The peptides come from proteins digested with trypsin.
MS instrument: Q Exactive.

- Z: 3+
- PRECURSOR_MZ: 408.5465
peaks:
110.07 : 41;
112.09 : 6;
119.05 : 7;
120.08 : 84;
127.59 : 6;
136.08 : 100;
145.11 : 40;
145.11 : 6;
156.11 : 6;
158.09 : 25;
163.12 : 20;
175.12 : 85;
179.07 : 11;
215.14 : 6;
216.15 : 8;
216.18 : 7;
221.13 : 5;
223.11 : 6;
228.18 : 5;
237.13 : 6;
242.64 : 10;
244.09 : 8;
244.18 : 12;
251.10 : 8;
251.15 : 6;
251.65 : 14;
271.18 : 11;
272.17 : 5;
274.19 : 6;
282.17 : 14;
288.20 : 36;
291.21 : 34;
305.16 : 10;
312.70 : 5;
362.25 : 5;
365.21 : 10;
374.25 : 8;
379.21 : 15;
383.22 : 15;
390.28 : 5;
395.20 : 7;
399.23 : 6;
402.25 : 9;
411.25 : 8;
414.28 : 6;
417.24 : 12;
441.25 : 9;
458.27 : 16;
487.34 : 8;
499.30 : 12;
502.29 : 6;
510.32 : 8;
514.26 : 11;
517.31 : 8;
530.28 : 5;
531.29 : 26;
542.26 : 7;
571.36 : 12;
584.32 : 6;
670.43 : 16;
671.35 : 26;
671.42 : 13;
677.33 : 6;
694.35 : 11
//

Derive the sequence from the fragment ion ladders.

Given a precursor m/z of 408.5465 and a charge of 3+, the neutral mass equals 1222.618 Da.

y ladder, read from the C-terminal end, beginning with water plus a proton (19.018):
y1 175.12: +156.10 = R
y2 288.20: +113.08 = L/I
y3 417.24: +129.04 = E
y4 531.29: +114.05 = N
y5 694.35: +163.06 = Y
Going from the last y ion to the whole peptide (MH+): 529.27 = a stretch of undetermined residues

With a proton (1.007) as the starting point, the b ladder from the N-terminus reads:
b1 282.17: +281.16 = H with the terminal +144.10
b2 383.22: +101.05 = T
b3 530.28: +147.06 = F

Match: (+144.10)-HTFYNELR, calculated mass 1222.622 Da. The masses do not tell L from I, so that choice is not read from the ladders.

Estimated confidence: very strong
Explained peaks: 110.07 [imm. H], 112.09 [imm. R-NH3], 120.08 [imm. F], 136.08 [imm. Y], 145.11 [intact tag], 158.09 [y1-NH3], 175.12 [y1], 244.09 [NE internal], 271.18 [y2-NH3], 282.17 [b1], 288.20 [y2], 365.21 [b2-H2O], 383.22 [b2], 399.23 [y3-H2O], 417.24 [y3], 502.29 [a3], 514.26 [y4-NH3], 530.28 [b3], 531.29 [y4], 677.33 [y5-NH3], 694.35 [y5]